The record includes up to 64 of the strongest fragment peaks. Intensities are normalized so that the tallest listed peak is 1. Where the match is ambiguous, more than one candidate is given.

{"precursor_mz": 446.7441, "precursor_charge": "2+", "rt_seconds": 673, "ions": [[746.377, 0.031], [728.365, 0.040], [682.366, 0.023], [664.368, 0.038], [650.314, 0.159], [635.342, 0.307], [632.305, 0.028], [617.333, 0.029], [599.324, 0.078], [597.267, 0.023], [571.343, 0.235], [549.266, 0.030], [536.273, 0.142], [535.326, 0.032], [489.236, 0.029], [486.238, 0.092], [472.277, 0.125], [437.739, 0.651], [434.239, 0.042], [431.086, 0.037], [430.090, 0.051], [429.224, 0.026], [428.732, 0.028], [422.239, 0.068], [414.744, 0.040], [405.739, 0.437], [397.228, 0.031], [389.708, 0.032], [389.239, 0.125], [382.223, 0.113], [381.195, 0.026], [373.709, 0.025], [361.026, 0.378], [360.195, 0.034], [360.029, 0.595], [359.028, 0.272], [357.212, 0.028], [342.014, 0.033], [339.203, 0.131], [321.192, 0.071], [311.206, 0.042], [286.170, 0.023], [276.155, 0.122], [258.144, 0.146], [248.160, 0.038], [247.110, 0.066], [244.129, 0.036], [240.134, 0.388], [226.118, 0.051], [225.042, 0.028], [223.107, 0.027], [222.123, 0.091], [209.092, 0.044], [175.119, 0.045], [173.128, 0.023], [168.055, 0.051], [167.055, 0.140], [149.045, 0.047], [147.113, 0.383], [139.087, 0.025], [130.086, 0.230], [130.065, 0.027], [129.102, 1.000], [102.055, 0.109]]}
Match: EKVM[Oxidation]IEK
Chance of being right: 50%
Other possibilities: EKVM[Oxidation]LEK - 50%
The sequence fits with Ile and with Leu.
Neutral mass: 891.474 Da
Identified fragments, assuming the first:
| m/z | ion |
|---|---|
| 129.10 | y1-H2O+ |
| 437.74 | parent-H2O++ |
| 240.13 | b2-H2O+ |
| 147.11 | y1+ |
| 635.34 | y5+ |
| 571.34 | y5-CH4SO+ |
| 130.09 | y1-NH3+ |
| 258.14 | b2+ |
| 536.27 | y4+ |
| 339.20 | b3-H2O+ |
| 389.24 | y3+ |
| 472.28 | y4-CH4SO+ |
| 276.16 | y2+ |
| 382.22 | y6++ |
| 102.06 | a1+ |
| 486.24 | b4-H2O+ |
| 599.32 | b5-H2O+ |
| 247.11 | internal VM[Oxidation] |
| 728.37 | b6-H2O+ |
| 414.74 | parent-CH4SO++ |
| 360.20 | internal VM[Oxidation]I |
| 746.38 | b6+ |
| 617.33 | b5+ |
| 489.24 | internal VM[Oxidation]IE |
| 357.21 | b3+ |
| 373.71 | y6-NH3++ |

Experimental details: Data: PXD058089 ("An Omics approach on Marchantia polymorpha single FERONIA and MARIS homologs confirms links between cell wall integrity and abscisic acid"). This sample is of Marchantia polymorpha origin. Conditions of this sample: run type: fraction series; material: thallus with rhizoids; pooled conditions: Tak-1, Tak-2, Mpfer-1, Mpmri-1; extract: strong cation exchange fractionation; fraction: SCX fraction 6. Enzyme: trypsin. Run on Q Exactive Plus, fragmented with HCD.